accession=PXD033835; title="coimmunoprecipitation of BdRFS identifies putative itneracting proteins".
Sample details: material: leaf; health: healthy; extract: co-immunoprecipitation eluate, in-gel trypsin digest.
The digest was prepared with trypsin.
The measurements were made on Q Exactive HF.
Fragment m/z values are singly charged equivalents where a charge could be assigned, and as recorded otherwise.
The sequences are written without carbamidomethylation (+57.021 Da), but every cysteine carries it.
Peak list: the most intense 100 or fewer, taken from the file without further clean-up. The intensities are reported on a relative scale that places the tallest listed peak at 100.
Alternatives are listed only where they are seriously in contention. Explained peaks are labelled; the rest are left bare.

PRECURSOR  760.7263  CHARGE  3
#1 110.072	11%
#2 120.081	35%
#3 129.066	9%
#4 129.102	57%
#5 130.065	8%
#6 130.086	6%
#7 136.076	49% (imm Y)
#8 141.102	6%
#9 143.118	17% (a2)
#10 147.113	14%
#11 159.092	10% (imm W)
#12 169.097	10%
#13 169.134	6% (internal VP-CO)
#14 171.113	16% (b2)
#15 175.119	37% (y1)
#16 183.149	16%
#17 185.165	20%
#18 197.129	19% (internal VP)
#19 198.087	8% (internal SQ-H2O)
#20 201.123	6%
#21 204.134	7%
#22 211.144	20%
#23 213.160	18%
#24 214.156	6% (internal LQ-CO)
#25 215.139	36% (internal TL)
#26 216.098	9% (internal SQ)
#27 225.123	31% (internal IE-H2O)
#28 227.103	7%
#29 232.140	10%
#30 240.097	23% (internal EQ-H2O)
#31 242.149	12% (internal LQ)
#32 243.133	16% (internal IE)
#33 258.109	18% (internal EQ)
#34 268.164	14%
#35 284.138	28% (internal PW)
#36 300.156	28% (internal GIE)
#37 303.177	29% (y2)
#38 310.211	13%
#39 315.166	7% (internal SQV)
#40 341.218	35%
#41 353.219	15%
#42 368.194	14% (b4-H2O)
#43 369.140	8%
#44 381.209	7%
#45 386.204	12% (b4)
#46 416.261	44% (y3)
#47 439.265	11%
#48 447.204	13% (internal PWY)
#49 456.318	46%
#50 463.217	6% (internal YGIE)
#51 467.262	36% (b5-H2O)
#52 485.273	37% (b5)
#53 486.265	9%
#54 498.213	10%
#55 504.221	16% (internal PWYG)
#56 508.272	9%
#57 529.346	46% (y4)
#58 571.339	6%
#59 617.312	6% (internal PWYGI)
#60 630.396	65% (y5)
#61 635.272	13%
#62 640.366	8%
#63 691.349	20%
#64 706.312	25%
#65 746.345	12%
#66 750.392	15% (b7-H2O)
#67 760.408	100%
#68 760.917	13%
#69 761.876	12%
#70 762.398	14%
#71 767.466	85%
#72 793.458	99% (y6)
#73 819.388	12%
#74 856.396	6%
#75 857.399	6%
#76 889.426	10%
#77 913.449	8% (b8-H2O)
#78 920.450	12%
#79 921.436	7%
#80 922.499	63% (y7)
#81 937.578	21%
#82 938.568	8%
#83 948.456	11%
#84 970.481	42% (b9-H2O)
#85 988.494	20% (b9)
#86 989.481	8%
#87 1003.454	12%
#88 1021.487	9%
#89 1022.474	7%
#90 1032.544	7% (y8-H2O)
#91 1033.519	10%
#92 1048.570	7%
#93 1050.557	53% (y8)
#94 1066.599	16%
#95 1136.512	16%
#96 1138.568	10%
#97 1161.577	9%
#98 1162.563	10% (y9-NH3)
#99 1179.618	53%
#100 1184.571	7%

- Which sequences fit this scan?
  VASQVPWYGIEQEYTLLQR (prob. 0.99)

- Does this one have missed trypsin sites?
  Count: 0.

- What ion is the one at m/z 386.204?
  The peak at m/z 386.204 comes from b4, that is, the first 4 residues (VASQ), charge 1+.

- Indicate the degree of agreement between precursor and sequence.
  -0.7 ppm, based on a calculated m/z of 760.7268.